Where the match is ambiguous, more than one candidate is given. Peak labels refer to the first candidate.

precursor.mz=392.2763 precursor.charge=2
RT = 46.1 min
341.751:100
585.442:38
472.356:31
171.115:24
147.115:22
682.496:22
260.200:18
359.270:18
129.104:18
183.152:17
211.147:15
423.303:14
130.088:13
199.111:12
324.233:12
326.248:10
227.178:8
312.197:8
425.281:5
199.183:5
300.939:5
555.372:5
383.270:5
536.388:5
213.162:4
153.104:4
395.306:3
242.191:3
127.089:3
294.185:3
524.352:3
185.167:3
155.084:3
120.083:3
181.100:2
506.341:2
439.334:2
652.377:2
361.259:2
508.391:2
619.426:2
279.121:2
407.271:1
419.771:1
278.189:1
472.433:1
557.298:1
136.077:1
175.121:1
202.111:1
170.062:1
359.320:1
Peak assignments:
| m/z | ion |
|---|---|
| 147.115 | y1 |
| 260.200 | y2 |
| 359.270 | y3 |
| 472.356 | y4 |
| 585.442 | y5 |
| 682.496 | y6 |
| 341.751 | y6++ |
| 199.111 | b2 |
| 312.197 | b3 |
| 425.281 | b4 |
| 524.352 | b5 |
| 129.104 | y1-H2O |
| 130.088 | y1-NH3 |
| 242.191 | y2-H2O |
| 181.100 | b2-H2O |
| 294.185 | b3-H2O |
| 407.271 | b4-H2O |
| 506.341 | b5-H2O |
| 619.426 | b6-H2O |
| 171.115 | a2 |
| 383.270 | precursor-H2O++ |
| 183.152 | int PL-CO |
| 185.167 | int IV-CO |
| 199.183 | int LI-CO |
| 211.147 | int PL |
| 213.162 | int IV |
| 227.178 | int LI |
| 324.233 | int PLI |
| 326.248 | int LIV |
| 423.303 | int PLIV |
| 439.334 | int LIVL |
| 536.388 | int PLIVL |
Ranked matches:
  TPLIVLK, probability 99%
Modifications: none
Mass error: +14.6 ppm
Intensity explained: 91%
Bonds covered: 6 of 6

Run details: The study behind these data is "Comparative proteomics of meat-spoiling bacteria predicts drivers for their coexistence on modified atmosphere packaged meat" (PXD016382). Enzyme used for proteolysis: trypsin. Instrument and fragmentation method: Q Exactive HF-X, HCD.